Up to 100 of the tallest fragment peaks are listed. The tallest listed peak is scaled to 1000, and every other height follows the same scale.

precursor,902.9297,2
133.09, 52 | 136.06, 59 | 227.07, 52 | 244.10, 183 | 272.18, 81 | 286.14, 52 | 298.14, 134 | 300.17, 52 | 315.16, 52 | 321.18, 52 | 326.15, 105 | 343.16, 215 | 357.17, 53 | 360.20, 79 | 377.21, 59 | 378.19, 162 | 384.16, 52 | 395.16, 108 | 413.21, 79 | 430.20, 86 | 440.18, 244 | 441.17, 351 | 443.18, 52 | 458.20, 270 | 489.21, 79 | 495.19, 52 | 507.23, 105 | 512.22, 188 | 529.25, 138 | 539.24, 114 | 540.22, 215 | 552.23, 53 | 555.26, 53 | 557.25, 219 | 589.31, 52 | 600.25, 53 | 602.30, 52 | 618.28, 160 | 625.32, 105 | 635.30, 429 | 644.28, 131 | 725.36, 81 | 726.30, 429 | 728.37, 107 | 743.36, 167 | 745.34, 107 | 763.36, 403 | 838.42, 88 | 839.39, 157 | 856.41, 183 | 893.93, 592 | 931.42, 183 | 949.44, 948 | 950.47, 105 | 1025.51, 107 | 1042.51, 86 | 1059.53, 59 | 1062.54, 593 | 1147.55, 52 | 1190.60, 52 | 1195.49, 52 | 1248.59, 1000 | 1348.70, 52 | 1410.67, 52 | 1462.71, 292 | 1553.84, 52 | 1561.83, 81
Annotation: 321.18 [y(3)], 507.23 [y(5)], 635.30 [y(6)], 763.36 [y(7)], 949.44 [y(8)], 1062.54 [y(9)], 1248.59 [y(10)], 1462.71 [y(12)], 343.16 [b(3)], 557.25 [b(5)], 856.41 [b(7)], 1042.51 [b(8)], 618.28 [y(6)-NH3], 745.34 [y(7)-H2O], 931.42 [y(8)-H2O], 227.07 [b(2)-NH3], 440.18 [b(4)-H2O], 441.17 [b(4)-NH3], 539.24 [b(5)-H2O], 540.22 [b(5)-NH3], 726.30 [b(6)-NH3], 838.42 [b(7)-H2O], 839.39 [b(7)-NH3], 315.16 [a(3)], 893.93 [prec-H2O++]
Interpretation: QDVDVWLWQQEGSSK
Probability correct: 99%
Other possibilities: none close
Modified residues: none
Chemical formula: C80H117N21O27
Precursor mass error: +1.1 ppm
Cleavages seen: 8 of 14
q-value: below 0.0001
From protein: 3-hydroxyanthranilate 3,4-dioxygenase (Haao, Q78JT3)
Species: Mus musculus

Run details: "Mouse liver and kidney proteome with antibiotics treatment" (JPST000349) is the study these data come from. Sample origin: Mus musculus. Sample details: material: liver. Proteolysis: trypsin. Instrument for these spectra: TripleTOF 5600.